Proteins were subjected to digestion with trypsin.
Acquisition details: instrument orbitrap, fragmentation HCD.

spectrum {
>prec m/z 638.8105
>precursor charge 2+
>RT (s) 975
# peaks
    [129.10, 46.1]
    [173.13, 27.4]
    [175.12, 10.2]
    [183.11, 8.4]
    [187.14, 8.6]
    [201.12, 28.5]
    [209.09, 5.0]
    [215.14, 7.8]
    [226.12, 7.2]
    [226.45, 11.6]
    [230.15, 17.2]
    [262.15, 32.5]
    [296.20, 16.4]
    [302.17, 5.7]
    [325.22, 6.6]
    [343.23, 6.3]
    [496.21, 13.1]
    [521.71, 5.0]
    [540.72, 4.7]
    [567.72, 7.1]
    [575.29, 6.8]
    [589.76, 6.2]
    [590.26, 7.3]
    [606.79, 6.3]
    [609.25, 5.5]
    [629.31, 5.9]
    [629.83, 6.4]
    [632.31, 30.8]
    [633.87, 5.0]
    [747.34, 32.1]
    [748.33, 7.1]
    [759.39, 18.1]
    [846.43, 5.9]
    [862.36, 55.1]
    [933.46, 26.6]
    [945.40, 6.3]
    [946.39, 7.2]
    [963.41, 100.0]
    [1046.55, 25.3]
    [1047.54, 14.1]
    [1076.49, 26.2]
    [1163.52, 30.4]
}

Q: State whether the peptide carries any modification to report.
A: No.

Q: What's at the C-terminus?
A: Arginine, i.e. R.

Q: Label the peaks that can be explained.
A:
- 175.12: y1
- 575.29: y5
- 632.31: y6
- 747.34: y7
- 862.36: y8
- 963.41: y9
- 1076.49: y10
- 1163.52: y11
- 201.12: b2
- 945.40: y9-H2O
- 946.39: y9-NH3
- 183.11: b2-H2O
- 296.20: b3-H2O
- 173.13: a2
- 187.14: internal IT-CO
- 215.14: internal IT
- 302.17: internal SIT

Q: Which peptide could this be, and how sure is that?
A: ISITDDGSNQAR
Certainty: confident
Next best: n/a

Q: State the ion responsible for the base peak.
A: The ion observed at m/z 963.41 is y9. It represents the last 9 residues (TDDGSNQAR), charge 1+.

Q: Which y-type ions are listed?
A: y1, y5, y6, y7, y8, y9, y10 and y11.

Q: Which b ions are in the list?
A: b2.